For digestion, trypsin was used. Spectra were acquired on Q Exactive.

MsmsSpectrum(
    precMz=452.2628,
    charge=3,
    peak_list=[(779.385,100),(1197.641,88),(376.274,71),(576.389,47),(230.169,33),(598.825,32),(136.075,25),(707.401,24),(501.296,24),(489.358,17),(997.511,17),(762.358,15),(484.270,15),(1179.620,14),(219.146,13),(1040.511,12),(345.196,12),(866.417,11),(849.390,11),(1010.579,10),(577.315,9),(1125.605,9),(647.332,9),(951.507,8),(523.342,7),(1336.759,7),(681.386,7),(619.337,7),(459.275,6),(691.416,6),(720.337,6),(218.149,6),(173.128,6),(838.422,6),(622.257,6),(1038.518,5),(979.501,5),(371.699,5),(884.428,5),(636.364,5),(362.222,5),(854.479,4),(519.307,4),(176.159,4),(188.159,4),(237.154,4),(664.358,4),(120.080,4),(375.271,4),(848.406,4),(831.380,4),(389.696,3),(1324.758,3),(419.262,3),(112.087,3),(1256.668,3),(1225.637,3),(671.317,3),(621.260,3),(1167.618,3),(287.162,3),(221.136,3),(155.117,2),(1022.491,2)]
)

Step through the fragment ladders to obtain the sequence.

Charge 3+ and m/z 452.2628 put the neutral mass of the precursor at 1353.767 Da.

y ladder (C-terminus first), start = water + proton (19.018):
y1 376.274: +357.256 = K(+229.16)
y2 489.358: +113.084 = L/I
y3 576.389: +87.031 = S
y4 691.416: +115.027 = D
y5 854.479: +163.063 = Y
y6 1010.579: +156.100 = R
Step from the last y ion to MH+: 344.19 = D with the terminal +229.16

b series, N-terminal end first, starting from the mass of a proton (1.007):
b1 345.196: +344.189 = D with the terminal +229.16
b2 501.296: +156.100 = R
b3 664.358: +163.062 = Y
b4 779.385: +115.027 = D
b5 866.417: +87.032 = S
b6 979.501: +113.084 = L/I
Taking water and the last b ion from MH+ leaves 357.26 = K(+229.16)

(+229.16)-DRYDSIK(+229.16) matches; calculated mass 1353.766 Da. The steps do not tell L from I, so the letters chosen there are not shown by the ladders.

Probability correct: 0.99
Peak identities:
* 112.087 = Imm-R-NH3
* 136.075 = Imm-Y
* 230.169 = intact tag
* 345.196 = b1
* 376.274 = y1
* 484.270 = b2-NH3
* 489.358 = y2
* 501.296 = b2
* 576.389 = y3
* 636.364 = a3
* 647.332 = b3-NH3
* 664.358 = b3
* 691.416 = y4
* 762.358 = b4-NH3
* 779.385 = b4
* 838.422 = a5
* 848.406 = b5-H2O
* 849.390 = b5-NH3
* 854.479 = y5
* 866.417 = b5
* 951.507 = a6
* 979.501 = b6
* 1010.579 = y6